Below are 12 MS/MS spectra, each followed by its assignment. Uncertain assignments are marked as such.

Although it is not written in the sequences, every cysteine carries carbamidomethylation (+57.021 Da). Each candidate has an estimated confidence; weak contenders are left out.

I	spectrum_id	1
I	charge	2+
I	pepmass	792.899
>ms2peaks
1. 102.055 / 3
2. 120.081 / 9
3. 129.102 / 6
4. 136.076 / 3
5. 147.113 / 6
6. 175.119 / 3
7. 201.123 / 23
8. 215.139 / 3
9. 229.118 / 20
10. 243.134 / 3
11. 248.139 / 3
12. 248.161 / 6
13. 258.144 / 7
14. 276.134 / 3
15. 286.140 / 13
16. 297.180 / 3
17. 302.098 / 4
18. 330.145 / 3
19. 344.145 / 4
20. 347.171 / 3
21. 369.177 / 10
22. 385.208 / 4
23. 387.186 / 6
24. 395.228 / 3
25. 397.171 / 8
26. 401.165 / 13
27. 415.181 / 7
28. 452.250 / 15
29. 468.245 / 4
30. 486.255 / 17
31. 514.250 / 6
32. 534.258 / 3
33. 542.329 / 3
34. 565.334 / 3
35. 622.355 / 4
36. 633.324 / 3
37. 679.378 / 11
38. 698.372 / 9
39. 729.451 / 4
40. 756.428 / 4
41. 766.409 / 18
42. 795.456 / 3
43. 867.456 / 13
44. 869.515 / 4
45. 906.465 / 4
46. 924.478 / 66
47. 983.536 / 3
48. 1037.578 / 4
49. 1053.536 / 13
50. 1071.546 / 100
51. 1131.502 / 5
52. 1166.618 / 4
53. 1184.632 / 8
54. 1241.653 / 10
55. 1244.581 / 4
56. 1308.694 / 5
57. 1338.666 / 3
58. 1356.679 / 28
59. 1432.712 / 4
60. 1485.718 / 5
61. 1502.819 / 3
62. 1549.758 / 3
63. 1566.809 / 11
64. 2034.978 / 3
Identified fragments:
1071.546 → y11
924.478 → y10
1356.679 → y14
201.123 → a2
229.118 → b2
766.409 → y8
486.255 → a5
452.250 → y4
286.140 → DGI internal
401.165 → b4
867.456 → y9
1053.536 → y11-H2O
679.378 → y7
1241.653 → y13
120.081 → imm F
1184.632 → y12
415.181 → EDGI internal
514.250 → b5
147.113 → y1
129.102 → y1-H2O
248.161 → y2
1485.718 → y15
344.145 → b3
302.098 → EDG internal
1166.618 → y12-H2O
906.465 → y10-H2O
622.355 → y6
1338.666 → y14-H2O
565.334 → y5
395.228 → y3
102.055 → imm E
Best candidate: VEDGIFGTSGGIGFTK
P(correct): 99%
Competing matches: -
Calculated monoisotopic mass: 1583.7831 Da
Share of listed intensity explained: 75%
Neutral mass: 1583.783 Da

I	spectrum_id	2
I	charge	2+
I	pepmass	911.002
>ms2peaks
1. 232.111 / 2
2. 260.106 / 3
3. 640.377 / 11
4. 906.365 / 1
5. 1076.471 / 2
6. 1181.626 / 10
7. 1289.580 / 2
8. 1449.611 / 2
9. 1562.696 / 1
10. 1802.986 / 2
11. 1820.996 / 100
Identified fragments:
1820.996 → precursor
640.377 → y6
1181.626 → b13
Best candidate: AGAGGISSLPVRDPLPSAR
P(correct): 60%
Competing matches: something else (40%)
Neutral mass: 1819.989 Da

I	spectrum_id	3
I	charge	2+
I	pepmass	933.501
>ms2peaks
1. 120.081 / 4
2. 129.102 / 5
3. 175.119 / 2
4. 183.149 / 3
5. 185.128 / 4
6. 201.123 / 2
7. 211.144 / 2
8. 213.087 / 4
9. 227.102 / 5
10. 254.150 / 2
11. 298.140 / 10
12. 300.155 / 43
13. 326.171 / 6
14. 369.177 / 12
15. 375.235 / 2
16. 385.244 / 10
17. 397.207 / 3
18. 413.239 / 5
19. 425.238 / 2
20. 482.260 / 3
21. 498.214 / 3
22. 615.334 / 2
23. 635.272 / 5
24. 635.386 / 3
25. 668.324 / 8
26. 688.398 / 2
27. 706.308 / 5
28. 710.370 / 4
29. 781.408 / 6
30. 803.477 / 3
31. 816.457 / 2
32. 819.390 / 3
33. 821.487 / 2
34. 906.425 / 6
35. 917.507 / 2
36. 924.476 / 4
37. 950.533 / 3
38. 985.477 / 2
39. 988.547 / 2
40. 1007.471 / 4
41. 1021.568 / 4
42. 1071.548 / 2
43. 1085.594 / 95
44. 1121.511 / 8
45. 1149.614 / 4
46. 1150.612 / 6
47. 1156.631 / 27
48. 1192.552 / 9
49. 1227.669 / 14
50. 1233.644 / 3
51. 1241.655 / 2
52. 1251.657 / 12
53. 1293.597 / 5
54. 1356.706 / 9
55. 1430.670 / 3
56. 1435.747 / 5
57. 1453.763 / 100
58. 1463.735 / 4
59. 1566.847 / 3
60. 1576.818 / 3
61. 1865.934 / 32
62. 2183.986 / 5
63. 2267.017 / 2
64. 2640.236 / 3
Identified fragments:
1251.657 → b12
385.244 → y4-H2O
1150.612 → b11
1435.747 → a14
1021.568 → b10
1463.735 → b14
950.533 → b9
635.386 → b6
803.477 → b8-H2O
1576.818 → b15
1233.644 → b12-H2O
615.334 → y6
821.487 → b8
Best candidate: VHTALLSVEAETPDLVAT
P(correct): 90%
Competing matches: -
Calculated monoisotopic mass: 1864.9782 Da
Share of listed intensity explained: 11%
Neutral mass: 1864.987 Da

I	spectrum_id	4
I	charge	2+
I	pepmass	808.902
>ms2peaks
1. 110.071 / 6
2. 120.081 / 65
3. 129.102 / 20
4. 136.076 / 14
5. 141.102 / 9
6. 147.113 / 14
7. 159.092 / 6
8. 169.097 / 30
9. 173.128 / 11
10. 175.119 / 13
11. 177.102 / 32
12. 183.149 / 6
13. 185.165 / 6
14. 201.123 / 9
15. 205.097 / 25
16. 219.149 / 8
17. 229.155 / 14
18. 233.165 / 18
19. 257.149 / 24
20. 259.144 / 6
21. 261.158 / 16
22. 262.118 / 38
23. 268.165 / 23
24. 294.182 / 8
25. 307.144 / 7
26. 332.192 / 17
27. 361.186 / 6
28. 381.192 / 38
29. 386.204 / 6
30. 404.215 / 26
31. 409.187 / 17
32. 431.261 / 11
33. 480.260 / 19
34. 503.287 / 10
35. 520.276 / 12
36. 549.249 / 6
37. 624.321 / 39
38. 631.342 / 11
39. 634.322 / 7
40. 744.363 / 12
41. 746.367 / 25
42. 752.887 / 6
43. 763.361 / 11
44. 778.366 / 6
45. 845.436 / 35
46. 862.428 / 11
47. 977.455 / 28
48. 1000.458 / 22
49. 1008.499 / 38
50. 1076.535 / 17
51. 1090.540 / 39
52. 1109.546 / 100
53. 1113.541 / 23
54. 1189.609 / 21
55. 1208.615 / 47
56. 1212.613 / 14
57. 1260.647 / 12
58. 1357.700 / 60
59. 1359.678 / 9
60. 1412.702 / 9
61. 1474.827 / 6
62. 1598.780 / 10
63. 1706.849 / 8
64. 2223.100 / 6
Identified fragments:
1109.546 → y10
120.081 → imm F
1208.615 → y11
381.192 → a4
262.118 → b3
1008.499 → y9
845.436 → y8
177.102 → a2
746.367 → y7
205.097 → b2
129.102 → y1-H2O
332.192 → y3
409.187 → b4
261.158 → y2
136.076 → imm Y
147.113 → y1
431.261 → y4
631.342 → y6
173.128 → VT-CO internal
1412.702 → y13
201.123 → VT internal
Best candidate: GFGFVTYVDAEVANK
P(correct): 99%
Competing matches: -
Calculated monoisotopic mass: 1615.7882 Da
Share of listed intensity explained: 48%
Source protein: Heterogeneous nuclear ribonucleoprotein 1-like (LOC104223612, A0A1U7WFE5)
Location: 70-84
Neutral mass: 1615.789 Da

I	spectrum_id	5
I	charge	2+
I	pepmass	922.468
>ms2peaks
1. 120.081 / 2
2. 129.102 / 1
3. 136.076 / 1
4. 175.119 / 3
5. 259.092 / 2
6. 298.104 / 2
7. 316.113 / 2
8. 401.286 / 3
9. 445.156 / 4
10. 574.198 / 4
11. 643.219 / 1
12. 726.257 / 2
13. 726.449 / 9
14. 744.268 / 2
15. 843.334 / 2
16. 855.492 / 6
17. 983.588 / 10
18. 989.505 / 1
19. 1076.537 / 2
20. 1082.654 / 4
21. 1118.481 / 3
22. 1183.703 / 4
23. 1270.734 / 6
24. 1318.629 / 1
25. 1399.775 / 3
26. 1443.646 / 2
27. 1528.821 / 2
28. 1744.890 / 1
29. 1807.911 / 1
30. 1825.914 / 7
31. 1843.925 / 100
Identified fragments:
1843.925 → precursor
983.588 → y8
726.449 → y6
1270.734 → y11
855.492 → y7
574.198 → b5
445.156 → b4
1082.654 → y9
1183.703 → y10
401.286 → y3
1399.775 → y12
1118.481 → b10
175.119 → y1
1528.821 → y13
316.113 → b3
298.104 → b3-H2O
1443.646 → b13
843.334 → b8-H2O
744.268 → b7-H2O
1744.890 → y15
643.219 → b6-H2O
Best candidate: (ac)-GSEEESTVKEPLDLIR
P(correct): 99%
Competing matches: -
Calculated monoisotopic mass: 1842.9211 Da
Share of listed intensity explained: 89%
Neutral mass: 1842.921 Da

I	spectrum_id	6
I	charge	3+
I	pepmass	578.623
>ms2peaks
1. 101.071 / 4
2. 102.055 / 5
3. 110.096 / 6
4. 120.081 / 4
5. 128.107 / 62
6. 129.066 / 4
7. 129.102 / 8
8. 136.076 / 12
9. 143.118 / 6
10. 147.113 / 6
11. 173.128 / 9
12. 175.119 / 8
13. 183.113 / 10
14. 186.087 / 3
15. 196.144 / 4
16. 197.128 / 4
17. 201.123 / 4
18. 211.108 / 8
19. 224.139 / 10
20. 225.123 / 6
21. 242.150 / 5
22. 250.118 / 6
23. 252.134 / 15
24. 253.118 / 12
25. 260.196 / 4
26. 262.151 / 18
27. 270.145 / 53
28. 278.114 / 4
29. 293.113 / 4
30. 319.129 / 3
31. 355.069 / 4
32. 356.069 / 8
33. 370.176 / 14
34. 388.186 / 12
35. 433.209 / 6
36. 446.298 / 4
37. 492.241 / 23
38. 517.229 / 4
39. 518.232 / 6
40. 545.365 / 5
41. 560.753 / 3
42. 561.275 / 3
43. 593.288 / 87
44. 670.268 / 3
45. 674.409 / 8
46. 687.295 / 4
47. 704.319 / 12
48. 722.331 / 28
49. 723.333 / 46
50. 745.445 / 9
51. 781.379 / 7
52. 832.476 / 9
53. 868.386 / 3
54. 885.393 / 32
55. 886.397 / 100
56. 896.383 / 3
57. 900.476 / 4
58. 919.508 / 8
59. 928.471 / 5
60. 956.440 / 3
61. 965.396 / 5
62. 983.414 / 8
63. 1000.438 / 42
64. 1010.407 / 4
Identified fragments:
745.445 → y7
832.476 → y8
919.508 → y9
674.409 → y6
129.102 → y1-H2O
147.113 → y1
102.055 → imm E
545.365 → y5
687.295 → b6
120.081 → b2-H2O^2
260.196 → y2
446.298 → y4
101.071 → a1
670.268 → b6-NH3
Best candidate: QKADEDQSSAEVSVLK
P(correct): 90%
Competing matches: -
Calculated monoisotopic mass: 1732.8479 Da
Share of listed intensity explained: 10%
Neutral mass: 1732.847 Da

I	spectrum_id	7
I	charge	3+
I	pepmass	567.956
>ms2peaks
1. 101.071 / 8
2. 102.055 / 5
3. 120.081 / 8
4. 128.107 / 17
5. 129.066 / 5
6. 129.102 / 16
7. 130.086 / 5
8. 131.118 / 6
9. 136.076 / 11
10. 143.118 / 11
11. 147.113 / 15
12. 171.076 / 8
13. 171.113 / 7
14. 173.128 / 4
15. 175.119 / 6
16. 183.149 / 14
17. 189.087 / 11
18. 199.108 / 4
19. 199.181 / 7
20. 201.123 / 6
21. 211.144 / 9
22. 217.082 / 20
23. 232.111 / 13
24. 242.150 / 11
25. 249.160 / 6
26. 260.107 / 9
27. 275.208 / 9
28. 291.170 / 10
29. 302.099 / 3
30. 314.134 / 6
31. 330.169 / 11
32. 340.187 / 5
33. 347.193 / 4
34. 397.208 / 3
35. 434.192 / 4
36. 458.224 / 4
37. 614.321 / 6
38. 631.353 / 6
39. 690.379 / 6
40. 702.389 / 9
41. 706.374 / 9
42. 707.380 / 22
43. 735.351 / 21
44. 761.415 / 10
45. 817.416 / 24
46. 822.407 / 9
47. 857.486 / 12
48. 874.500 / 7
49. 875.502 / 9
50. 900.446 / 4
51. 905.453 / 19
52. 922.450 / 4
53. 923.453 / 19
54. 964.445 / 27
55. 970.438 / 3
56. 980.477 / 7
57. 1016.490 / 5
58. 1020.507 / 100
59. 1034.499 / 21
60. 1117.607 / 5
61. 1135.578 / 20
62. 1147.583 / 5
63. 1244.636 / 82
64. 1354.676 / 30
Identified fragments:
1244.636 → y11
1354.676 → y12-H2O
735.351 → y6
1034.499 → y9
217.082 → b2
905.453 → y8
129.102 → y1-H2O
147.113 → y1
330.169 → b3
189.087 → a2
275.208 → y2
101.071 → imm Q
130.086 → y1-NH3
340.187 → PLE internal
1016.490 → y9-H2O
1147.583 → y10
102.055 → imm E
458.224 → b4
397.208 → PLEG internal
Best candidate: TDLQPLEGISEEDKK
P(correct): 99%
Competing matches: -
Calculated monoisotopic mass: 1700.8469 Da
Share of listed intensity explained: 37%
Neutral mass: 1700.846 Da

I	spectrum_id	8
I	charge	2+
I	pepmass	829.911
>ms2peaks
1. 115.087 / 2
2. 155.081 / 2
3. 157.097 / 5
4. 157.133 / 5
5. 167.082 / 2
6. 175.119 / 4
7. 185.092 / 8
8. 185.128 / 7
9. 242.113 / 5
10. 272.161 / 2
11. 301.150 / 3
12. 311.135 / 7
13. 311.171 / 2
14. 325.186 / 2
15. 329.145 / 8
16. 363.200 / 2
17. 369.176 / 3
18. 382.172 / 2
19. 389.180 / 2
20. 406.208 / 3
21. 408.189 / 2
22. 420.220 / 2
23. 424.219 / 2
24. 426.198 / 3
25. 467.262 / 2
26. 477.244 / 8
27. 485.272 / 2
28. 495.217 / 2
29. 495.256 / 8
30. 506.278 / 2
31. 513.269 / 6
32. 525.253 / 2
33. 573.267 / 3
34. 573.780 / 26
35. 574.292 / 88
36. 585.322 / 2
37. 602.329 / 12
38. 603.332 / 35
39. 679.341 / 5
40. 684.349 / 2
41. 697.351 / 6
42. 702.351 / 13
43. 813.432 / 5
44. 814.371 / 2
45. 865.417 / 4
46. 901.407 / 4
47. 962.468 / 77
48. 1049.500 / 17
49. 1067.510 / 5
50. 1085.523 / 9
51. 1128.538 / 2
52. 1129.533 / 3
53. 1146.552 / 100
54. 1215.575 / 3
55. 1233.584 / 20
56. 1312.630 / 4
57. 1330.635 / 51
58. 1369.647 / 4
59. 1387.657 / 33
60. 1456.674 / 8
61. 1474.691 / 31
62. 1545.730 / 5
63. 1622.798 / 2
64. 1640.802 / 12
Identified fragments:
1146.552 → y11
574.292 → y6
962.468 → y9
1330.635 → y13
1387.657 → y14
1474.691 → y15
573.780 → y11^2
1233.584 → y12
1049.500 → y10
702.351 → y7
1085.523 → b11
495.256 → b6-H2O
1456.674 → y15-H2O
185.092 → PS internal
329.145 → SGPS internal
477.244 → y5
185.128 → b2
697.351 → b8
513.269 → b6
242.113 → SGP internal
157.097 → PS-CO internal
679.341 → b8-H2O
157.133 → a2
1067.510 → b11-H2O
1545.730 → y16
1369.647 → y14-H2O
865.417 → y8
175.119 → y1
1312.630 → y13-H2O
369.176 → PSPS internal
1215.575 → y12-H2O
1129.533 → y11-NH3
573.267 → PSPYQ internal
389.180 → PYQ internal
420.220 → y4
311.171 → b4-H2O
155.081 → GP internal
167.082 → PS-H2O internal
485.272 → a6
272.161 → b3
363.200 → y3
525.253 → y10^2
1128.538 → y11-H2O
Best candidate: LASGPSPSPYQPGGTSR
P(correct): 99%
Competing matches: -
Calculated monoisotopic mass: 1657.8060 Da
Share of listed intensity explained: 85%
Neutral mass: 1657.807 Da

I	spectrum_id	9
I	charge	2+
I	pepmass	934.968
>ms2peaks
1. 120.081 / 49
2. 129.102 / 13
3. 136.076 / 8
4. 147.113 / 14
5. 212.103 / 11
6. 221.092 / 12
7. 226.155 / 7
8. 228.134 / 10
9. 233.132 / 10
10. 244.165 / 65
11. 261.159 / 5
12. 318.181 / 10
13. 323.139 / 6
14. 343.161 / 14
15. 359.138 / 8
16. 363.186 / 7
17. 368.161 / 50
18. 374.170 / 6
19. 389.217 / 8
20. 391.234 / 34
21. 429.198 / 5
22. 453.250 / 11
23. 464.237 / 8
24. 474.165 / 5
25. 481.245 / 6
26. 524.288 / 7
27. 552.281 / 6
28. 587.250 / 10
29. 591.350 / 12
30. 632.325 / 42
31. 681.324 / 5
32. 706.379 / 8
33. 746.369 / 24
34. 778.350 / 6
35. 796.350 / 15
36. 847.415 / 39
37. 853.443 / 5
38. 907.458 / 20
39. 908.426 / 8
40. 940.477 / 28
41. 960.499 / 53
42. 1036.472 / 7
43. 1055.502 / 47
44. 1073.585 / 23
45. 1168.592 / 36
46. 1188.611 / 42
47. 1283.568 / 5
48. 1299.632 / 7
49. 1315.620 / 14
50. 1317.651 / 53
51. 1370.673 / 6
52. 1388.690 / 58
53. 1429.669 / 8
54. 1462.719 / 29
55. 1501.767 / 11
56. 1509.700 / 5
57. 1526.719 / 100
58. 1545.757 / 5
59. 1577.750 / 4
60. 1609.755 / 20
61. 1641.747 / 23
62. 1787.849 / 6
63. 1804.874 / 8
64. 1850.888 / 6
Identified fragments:
1388.690 → y13
1317.651 → y12
960.499 → y9
368.161 → b3
120.081 → imm F
632.325 → y6
1188.611 → y11
847.415 → y8
746.369 → y7
1073.585 → y10
796.350 → b7
147.113 → y1
129.102 → y1-H2O
221.092 → b2
1501.767 → y14
453.250 → a4
212.103 → NP internal
318.181 → GFL internal
136.076 → imm Y
389.217 → GFLA internal
464.237 → y4
363.186 → y3
524.288 → a5
1299.632 → y12-H2O
481.245 → b4
1370.673 → y13-H2O
552.281 → b5
853.443 → y16^2
261.159 → FL internal
429.198 → LAED internal
681.324 → b6
Best candidate: YGFLAEDILTNPATSEK
P(correct): 99%
Competing matches: -
Calculated monoisotopic mass: 1867.9204 Da
Share of listed intensity explained: 51%
Neutral mass: 1867.921 Da

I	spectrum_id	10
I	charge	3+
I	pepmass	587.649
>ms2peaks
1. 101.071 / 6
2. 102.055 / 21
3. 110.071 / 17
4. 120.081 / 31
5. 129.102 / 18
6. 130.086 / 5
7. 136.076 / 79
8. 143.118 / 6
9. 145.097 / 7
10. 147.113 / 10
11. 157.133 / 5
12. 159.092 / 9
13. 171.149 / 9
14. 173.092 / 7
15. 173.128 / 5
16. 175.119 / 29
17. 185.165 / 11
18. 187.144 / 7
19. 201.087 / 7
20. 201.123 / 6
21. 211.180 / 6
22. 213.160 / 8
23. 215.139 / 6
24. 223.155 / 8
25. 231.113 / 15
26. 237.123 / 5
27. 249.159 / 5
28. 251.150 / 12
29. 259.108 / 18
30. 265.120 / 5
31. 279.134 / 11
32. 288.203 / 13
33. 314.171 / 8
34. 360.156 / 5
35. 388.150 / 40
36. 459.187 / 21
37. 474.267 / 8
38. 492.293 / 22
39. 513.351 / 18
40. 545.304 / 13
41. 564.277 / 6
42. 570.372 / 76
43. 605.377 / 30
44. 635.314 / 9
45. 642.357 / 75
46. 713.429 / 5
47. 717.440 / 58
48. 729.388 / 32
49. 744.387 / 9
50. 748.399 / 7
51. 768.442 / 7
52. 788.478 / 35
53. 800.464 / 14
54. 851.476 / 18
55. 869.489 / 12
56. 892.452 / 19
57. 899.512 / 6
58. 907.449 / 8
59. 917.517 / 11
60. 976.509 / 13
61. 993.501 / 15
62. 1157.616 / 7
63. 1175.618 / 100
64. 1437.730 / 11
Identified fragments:
136.076 → imm Y
642.357 → y6
729.388 → y7
605.377 → b5
175.119 → y1
492.293 → b4
102.055 → imm E
892.452 → y8
851.476 → b7-H2O
110.071 → imm H
993.501 → y9
288.203 → y2
545.304 → y5
251.150 → b2
869.489 → b7
474.267 → y4
223.155 → a2
768.442 → b6
101.071 → imm Q
Best candidate: HIIQIYTYSPAGELR
P(correct): 99%
Competing matches: -
Calculated monoisotopic mass: 1759.9257 Da
Share of listed intensity explained: 39%
Neutral mass: 1759.925 Da

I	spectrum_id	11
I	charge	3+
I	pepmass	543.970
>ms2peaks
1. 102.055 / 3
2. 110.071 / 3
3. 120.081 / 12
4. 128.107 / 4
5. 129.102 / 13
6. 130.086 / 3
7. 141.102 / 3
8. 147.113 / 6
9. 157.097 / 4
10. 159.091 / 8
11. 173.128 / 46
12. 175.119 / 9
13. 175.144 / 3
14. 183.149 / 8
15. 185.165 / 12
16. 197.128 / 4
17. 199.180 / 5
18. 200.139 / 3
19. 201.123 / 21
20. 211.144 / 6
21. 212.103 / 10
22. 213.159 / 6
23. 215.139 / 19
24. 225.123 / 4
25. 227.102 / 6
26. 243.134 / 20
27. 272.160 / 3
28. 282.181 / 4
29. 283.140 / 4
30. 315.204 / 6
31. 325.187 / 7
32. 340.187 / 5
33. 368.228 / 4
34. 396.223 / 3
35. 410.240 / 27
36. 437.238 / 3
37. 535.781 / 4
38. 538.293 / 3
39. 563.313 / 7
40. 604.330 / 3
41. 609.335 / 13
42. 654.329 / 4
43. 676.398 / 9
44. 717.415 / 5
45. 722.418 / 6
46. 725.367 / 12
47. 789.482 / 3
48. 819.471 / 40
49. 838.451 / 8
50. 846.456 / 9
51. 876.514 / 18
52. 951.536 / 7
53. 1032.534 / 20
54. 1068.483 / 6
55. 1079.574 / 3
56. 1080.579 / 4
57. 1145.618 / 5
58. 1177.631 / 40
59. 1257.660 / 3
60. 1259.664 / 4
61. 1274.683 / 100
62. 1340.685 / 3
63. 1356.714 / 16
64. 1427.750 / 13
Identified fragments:
1274.683 → y11
1177.631 → y10
243.134 → b2
215.139 → a2
1356.714 → b12
725.367 → y6
175.119 → y1
838.451 → y7
951.536 → y8
340.187 → PEL internal
225.123 → b2-H2O
1080.579 → y9
654.329 → y5
102.055 → a1
110.071 → imm H
1257.660 → y11-NH3
437.238 → IPPE internal
538.293 → precursor-NH3^3
Best candidate: ELIPPELLANEHVR
P(correct): 99%
Competing matches: -
Calculated monoisotopic mass: 1628.8886 Da
Share of listed intensity explained: 39%
Neutral mass: 1628.888 Da

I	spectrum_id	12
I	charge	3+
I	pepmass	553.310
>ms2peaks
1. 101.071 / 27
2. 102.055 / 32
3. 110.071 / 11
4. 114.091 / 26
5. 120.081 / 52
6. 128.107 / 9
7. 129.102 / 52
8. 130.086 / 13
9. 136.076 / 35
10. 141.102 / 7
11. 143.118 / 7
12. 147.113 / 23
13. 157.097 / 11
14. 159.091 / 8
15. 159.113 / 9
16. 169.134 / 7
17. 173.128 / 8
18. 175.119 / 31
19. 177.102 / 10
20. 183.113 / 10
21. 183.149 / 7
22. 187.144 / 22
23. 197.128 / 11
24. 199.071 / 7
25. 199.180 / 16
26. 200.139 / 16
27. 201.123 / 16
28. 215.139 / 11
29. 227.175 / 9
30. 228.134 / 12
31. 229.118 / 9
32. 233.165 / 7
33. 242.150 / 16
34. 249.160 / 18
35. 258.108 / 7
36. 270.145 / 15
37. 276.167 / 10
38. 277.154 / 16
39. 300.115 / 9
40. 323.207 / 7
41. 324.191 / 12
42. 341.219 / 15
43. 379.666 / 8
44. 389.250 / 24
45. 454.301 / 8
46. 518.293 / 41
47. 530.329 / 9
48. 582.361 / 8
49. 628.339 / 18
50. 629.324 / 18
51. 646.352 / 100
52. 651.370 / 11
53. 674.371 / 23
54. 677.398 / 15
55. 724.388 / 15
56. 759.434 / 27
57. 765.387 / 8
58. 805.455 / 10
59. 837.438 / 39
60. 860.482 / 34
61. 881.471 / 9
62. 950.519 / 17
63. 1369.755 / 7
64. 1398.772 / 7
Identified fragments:
646.352 → y5
518.293 → y4
860.482 → y7
102.055 → imm E
175.119 → y1
101.071 → a1
759.434 → y6
389.250 → y3
628.339 → y5-H2O
629.324 → y5-NH3
200.139 → a2
341.219 → b3
228.134 → b2
324.191 → b3-NH3
276.167 → y2
881.471 → b8-H2O
454.301 → b4
582.361 → b5
323.207 → b3-H2O
Best candidate: QVILQSETIQELTR
P(correct): 99%
Competing matches: -
Calculated monoisotopic mass: 1656.9046 Da
Share of listed intensity explained: 40%
Neutral mass: 1656.908 Da

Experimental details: Source species: Nicotiana benthamiana. Protease for the digest: trypsin. Processing: isotope clusters collapsed and converted to charge 1; other peaks left as measured.